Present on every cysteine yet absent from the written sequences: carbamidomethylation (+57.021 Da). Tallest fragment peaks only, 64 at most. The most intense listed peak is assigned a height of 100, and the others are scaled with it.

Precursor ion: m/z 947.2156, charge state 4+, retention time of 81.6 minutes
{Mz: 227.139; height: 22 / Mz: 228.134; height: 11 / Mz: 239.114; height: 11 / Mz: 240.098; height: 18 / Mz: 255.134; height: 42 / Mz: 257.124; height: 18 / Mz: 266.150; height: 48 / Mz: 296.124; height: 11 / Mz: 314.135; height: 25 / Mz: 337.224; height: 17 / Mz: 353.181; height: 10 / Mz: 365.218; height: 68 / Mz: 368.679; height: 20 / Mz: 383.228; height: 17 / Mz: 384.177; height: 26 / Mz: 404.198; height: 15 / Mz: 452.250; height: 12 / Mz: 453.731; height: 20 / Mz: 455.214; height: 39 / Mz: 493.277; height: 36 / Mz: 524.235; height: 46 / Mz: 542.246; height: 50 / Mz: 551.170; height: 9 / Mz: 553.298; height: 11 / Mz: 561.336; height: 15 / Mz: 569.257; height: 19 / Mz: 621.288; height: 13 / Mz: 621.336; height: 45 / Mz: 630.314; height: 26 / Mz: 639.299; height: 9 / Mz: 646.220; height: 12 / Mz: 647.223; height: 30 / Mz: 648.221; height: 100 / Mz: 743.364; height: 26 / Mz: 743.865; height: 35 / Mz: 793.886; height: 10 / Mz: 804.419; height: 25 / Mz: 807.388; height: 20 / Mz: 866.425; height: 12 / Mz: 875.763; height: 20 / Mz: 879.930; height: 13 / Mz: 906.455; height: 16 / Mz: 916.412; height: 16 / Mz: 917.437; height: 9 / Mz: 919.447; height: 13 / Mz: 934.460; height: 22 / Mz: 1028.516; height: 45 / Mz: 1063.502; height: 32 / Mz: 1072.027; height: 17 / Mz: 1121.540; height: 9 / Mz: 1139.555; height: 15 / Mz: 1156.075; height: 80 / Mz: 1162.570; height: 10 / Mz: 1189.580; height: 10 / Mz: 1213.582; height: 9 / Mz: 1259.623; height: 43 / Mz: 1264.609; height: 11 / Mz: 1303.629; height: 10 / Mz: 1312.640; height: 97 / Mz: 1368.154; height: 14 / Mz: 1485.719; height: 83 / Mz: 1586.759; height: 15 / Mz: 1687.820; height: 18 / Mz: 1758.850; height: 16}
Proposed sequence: [Delta:H(2)C(2)]-VEEASPPAVQQPTDPASPTVATTPEPVGSDAGDKNATK (strong, 85%) or anything else (very weak, 15%)
Modifications: an acetaldehyde adduct on the N-terminus; Monoisotopic mass: 3784.8279 Da; Explained intensity: 75%; Backbone bonds with an ion: 22 of 37; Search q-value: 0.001; Protein match: DNA (cytosine-5)-methyltransferase 3A (DNMT3A, Q9Y6K1); Location: 239-276; Observed mass: 3784.833 Da
Ion assignments: y27++ at 1312.640 | y15+ at 1485.719 | y24++ at 1156.075 | int PPAV at 365.218 | b5+ at 542.246 | int PPA at 266.150 | b5-H2O+ at 524.235 | int PPAVQQ at 621.336 | y21++ at 1028.516 | b12+ at 1259.623 | b2+ at 255.134 | b4+ at 455.214 | int PPAVQ at 493.277 | y15++ isotope at 743.865 | y11+ at 1063.502 | y13++ at 630.314 | b3+ at 384.177 | y15++ at 743.364 | y8+ at 804.419 | int PTD at 314.135 | a2+ at 227.139 | b8+ at 807.388 | int PTDPAS at 569.257 | y17+ at 1687.820 | int QQ at 257.124 | y22++ at 1072.027 | b9+ at 906.455 | y18+ at 1758.850 | y16+ at 1586.759 | y5+ at 561.336 | y28-NH3++ at 1368.154 | b6-H2O+ at 621.288 | y18++ at 879.930 | y9+ at 919.447 | int VQ at 228.134 | int PTD-H2O at 296.124 | int PASPTV at 553.298 | y16++ at 793.886 | b11+ at 1162.570 | int ASPP at 353.181 | y27-H2O++ at 1303.629 | b6+ at 639.299 | y25++ at 1213.582

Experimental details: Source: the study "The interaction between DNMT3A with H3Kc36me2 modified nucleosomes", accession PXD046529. This one is from Homo sapiens. Conditions of this sample: material: recombinant DNMT3A1 (1-427) in complex with H3Kc36me2 nucleosomes; treatment: EDC/sulfo-NHS cross-linking; extract: gel bands above DNMT3A1 1-427, tryptic digest. Peptides were produced with trypsin as the protease. Which instrument? Orbitrap Fusion Lumos.